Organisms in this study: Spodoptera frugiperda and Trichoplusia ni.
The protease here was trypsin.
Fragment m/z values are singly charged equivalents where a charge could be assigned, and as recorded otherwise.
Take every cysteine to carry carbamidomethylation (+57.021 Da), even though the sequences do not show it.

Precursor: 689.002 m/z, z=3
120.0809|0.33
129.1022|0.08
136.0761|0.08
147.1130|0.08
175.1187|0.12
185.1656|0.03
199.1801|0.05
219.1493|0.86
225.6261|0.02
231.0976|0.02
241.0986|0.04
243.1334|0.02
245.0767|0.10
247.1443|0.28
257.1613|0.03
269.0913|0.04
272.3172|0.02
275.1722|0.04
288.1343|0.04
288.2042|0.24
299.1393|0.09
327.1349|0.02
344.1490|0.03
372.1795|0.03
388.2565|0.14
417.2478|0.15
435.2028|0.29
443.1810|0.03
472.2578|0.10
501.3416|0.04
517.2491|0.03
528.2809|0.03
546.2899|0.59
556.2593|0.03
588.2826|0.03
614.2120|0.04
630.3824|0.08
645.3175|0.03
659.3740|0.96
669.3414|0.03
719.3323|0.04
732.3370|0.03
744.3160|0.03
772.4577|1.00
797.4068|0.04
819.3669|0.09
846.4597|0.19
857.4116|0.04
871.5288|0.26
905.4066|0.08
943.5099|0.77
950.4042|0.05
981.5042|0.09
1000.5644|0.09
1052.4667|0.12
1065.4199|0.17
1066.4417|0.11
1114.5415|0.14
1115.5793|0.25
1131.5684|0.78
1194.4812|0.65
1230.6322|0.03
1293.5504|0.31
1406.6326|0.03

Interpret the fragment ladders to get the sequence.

Precursor m/z 689.002 at 3+ works out to 2063.984 Da neutral mass.

y-ion ladder, read starting at the C-terminus, from H2O plus a proton (19.018):
y1 175.1187: +156.1009 = R
y2 288.2042: +113.0855 = L/I
y3 417.2478: +129.0436 = E
y4 546.2899: +129.0421 = E
y5 659.3740: +113.0841 = L/I
y6 772.4577: +113.0837 = L/I
y7 871.5288: +99.0711 = V
y8 1000.5644: +129.0356 = E
The gap from the last y ion to the whole peptide (MH+) is 1064.43, which corresponds to a gap (residues unknown)

We read the b series from the N-terminus, starting from a proton (1.007):
b(n) 517.2491: +516.2418 = a gap (residues unknown)
b(n) 588.2826: +71.0335 = A
b(n) 732.3370: +144.0544 = possibly G + S (order not shown)
b(n) 819.3669: +87.0299 = S
b(n) 950.4042: +131.0373 = M
b(n) 1194.4812: +244.0770 = possibly D + E, or M(+15.99) + P (order not shown)
b(n) 1293.5504: +99.0692 = V
b(n) 1406.6326: +113.0822 = L/I

Joining the ladders at b 950.4042 and y 1000.5644: 115.03 = D

Putting the steps together: <gap 516.2418>A<gap 144.0544>SMDEVLLEELR. This is not a full sequence. L stands for leucine or isoleucine, which have the same mass.

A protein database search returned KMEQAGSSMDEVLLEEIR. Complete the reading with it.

516.2418: KMEQ, 516.237 by calculation
144.0544: GS, 144.053 by calculation
The peptide's calculated mass is 2063.987 Da.

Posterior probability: 99%
Fragment matches: 772.4577 is y6 | 659.3740 is y5 | 1194.4812 is b11 | 546.2899 is y4 | 1293.5504 is b12 | 871.5288 is y7 | 288.2042 is y2 | 417.2478 is y3 | 175.1187 is y1 | 245.0767 is int DE | 819.3669 is b8 | 1000.5644 is y8 | 950.4042 is b9 | 732.3370 is b7 | 588.2826 is b5 | 344.1490 is int DEV | 1406.6326 is b13 | 372.1795 is int LEE | 528.2809 is y4-H2O | 517.2491 is b4 | 243.1334 is int LE